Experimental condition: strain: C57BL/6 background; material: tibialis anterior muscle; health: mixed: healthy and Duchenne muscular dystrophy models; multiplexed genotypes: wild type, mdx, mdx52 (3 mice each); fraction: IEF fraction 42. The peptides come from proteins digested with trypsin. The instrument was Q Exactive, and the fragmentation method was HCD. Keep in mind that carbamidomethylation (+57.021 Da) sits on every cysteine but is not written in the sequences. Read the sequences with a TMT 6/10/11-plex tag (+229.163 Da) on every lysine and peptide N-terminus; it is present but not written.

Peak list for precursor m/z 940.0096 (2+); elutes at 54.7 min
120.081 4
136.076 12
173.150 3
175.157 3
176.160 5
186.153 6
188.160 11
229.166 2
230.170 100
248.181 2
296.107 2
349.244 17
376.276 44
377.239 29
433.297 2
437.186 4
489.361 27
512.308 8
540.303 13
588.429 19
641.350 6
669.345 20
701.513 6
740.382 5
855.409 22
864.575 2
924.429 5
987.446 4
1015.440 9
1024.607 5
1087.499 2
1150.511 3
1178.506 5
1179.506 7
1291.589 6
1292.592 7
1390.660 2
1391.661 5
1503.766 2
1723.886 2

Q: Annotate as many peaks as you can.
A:
y1 +K: 376.276
y2 +L: 489.361
y3 +V: 588.429
y4 +I: 701.513
y5 +Y: 864.575
y6 +C: 1024.607
b1 +F: 377.239
b2 +Y: 540.303
b3 +E: 669.345
b4 +A: 740.382
b5 +D: 855.409
b6 +C: 1015.440
b7 +Y: 1178.506
b8 +I: 1291.589
b9 +V: 1390.660
a1: 349.244
a2: 512.308
a3: 641.350
a6: 987.446
a7: 1150.511
internal CYI: 437.186
immonium F: 120.081
immonium Y: 136.076
intact tag: 230.170
b7 iso1: 1179.506
b8 iso1: 1292.592

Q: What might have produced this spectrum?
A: FYEADCYIVLK
Chance of being right: 99%

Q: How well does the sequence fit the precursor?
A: Calculation gives m/z 940.0074, hence an error of +2.3 ppm.

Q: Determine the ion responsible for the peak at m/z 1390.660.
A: That's b9 at m/z 1390.660, in other words the first 9 residues (FYEADCYIV), charge 1+.

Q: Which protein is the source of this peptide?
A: Protein flightless-1 homolog (Flii, Q9JJ28), residues 522 to 532.

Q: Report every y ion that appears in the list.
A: y1, y2, y3, y4, y5 and y6.